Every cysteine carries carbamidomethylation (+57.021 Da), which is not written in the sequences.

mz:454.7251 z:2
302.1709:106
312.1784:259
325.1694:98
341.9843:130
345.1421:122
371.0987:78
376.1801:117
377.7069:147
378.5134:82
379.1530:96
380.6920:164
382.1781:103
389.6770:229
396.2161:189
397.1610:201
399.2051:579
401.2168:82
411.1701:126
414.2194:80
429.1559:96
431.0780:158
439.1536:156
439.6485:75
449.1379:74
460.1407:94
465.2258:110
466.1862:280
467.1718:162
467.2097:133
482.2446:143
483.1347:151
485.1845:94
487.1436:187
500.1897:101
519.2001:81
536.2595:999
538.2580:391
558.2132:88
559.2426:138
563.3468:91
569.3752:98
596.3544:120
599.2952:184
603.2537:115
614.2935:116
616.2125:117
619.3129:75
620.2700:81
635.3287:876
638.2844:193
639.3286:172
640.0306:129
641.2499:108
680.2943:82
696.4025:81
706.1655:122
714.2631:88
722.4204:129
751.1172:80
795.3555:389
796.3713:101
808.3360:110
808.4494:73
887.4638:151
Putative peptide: LCVHSHR
Certainty: very high
Lower-ranked matches: n/a
Modified residues: only the fixed ones | Error: -9.9 ppm | Termini: one end was not made by the enzyme
Peak labels:
* 312.1784 = y2
* 382.1781 = y3-NH3
* 397.1610 = int. CVH
* 399.2051 = y3
* 536.2595 = y4
* 635.3287 = y5
* 795.3555 = y6

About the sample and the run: Sample details: organism: Macaca fascicularis; material: sperm. Protein digestion was performed with trypsin. Data acquired on timsTOF Pro.